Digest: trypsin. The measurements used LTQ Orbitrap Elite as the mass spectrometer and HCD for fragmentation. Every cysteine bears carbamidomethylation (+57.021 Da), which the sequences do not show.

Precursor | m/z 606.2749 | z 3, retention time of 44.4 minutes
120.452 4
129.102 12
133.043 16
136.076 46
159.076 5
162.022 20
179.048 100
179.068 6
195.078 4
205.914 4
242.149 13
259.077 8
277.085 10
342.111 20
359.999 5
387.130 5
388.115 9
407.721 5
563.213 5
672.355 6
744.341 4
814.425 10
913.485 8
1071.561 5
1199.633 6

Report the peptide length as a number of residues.
Its length is 15 residues.

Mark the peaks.
y1 +C (179.05) | y2 +Y (342.11) | b2 +IQ (242.15) | b7 (814.43) | b7^2+ (407.72) | b8 +V (913.49) | b10 +SA (1071.56) | b11 +Q (1199.63) | internal SA (159.08) | internal M[Oxidation]E (277.09) | imm. C(cam) (133.04) | imm. Y (136.08)

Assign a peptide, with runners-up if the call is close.
IQKLESDVSAQM[Oxidation]EYC 0.99